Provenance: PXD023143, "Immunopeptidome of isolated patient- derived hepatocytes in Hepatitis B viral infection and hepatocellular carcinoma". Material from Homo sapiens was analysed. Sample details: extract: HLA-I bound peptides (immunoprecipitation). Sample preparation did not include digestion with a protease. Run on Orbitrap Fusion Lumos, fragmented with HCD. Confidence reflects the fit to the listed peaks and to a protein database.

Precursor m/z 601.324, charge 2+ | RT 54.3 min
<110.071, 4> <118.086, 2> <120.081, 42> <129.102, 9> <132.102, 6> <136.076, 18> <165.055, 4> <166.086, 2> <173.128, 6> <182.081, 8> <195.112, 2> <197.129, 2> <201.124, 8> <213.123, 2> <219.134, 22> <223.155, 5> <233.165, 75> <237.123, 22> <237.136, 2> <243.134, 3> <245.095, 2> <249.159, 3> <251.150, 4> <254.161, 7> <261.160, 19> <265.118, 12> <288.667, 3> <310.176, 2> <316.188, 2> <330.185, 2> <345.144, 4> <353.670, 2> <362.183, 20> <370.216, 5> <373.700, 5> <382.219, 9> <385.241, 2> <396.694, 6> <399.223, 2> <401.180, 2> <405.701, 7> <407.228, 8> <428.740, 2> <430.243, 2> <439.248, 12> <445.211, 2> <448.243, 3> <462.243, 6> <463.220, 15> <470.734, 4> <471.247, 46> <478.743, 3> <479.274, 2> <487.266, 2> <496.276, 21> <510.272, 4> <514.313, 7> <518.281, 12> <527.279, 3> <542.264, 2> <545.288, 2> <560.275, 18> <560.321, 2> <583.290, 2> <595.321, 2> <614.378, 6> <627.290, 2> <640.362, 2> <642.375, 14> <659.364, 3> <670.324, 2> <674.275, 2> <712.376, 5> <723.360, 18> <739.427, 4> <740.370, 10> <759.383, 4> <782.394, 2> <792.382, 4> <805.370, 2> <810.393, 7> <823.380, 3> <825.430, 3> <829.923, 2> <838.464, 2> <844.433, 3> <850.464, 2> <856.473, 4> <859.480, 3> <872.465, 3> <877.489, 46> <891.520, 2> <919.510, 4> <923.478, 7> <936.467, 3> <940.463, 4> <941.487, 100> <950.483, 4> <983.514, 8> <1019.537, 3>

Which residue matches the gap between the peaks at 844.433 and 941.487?
That is a gap of 97.054, so it matches proline (P) (residue mass 97.053).

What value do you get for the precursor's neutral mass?
1200.633 Da. Working: subtract the proton mass 1.00728 from the m/z, then multiply by 2.

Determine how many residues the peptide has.
10 residues in total.

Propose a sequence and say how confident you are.
FLPRQPPM[+15.9949]SL
Certainty: near certain

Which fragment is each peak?
  941.49 y8
  233.17 a2
  471.25 y8²⁺
  877.49 y8-CH4SO
  120.08 imm. F
  219.13 y2
  496.28 y5-CH4SO
  261.16 b2
  560.28 y5
  723.36 int PRQPPM[+15.9949]
  463.22 y4
  642.38 b5
  439.25 y8-CH4SO²⁺
  382.22 int PRQ
  983.51 b8
  201.12 y2-H2O
  254.16 int PR
  923.48 y8-H2O
  514.31 b4
  462.24 y8-H2O²⁺
  614.38 a5
  132.10 y1
  370.22 b6²⁺
  739.43 b6
  919.51 b8-CH4SO
  844.43 y7
  245.10 int PM[+15.9949]
  670.32 y6-H2O
  399.22 y4-CH4SO
  445.21 y4-H2O
  479.27 int PRQP
  542.26 y5-H2O
  195.11 int PP

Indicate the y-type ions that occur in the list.
y1, y2, y4, y5, y7 and y8.

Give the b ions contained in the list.
b2, b4, b5, b6 and b8.

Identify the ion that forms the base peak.
That peak, m/z 941.487, is y8: the last 8 residues (PRQPPMSL), charge 1+.